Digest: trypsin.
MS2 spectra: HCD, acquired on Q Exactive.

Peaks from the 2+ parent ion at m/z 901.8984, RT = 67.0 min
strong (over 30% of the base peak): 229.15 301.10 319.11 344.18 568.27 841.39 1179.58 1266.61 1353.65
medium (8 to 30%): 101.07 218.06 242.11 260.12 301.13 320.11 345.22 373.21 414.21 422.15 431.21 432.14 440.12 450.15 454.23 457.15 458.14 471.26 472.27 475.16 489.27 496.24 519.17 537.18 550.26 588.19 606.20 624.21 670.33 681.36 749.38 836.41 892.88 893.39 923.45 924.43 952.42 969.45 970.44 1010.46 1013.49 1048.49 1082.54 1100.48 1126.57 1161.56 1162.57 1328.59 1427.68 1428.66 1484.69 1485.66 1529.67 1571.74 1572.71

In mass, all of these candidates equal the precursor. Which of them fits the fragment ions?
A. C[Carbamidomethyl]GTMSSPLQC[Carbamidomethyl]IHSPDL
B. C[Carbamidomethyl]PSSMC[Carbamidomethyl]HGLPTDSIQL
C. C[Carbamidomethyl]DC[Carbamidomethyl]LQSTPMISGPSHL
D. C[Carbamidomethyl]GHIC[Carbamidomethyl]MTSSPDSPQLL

Best fit: A
b and y ions matched: 15 for A, 0 for B, 1 for C and 1 for D.

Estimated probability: 99%
Labelled peaks:
344.18: y(3)+
431.21: y(4)+
568.27: y(5)+
681.36: y(6)+
841.39: y(7)+
969.45: y(8)+
1179.58: y(10)+
1266.61: y(11)+
1353.65: y(12)+
1484.69: y(13)+
218.06: b(2)+
319.11: b(3)+
450.15: b(4)+
537.18: b(5)+
624.21: b(6)+
550.26: y(5)-H2O+
952.42: y(8)-NH3+
1161.56: y(10)-H2O+
301.10: b(3)-H2O+
432.14: b(4)-H2O+
519.17: b(5)-H2O+
606.20: b(6)-H2O+
422.15: a(4)+
892.88: prec-H2O++
893.39: prec-NH3++
749.38: internal PLQC[Carbamidomethyl]IH
101.07: imm(Q)
1162.57: y(10)-H2O+ isotope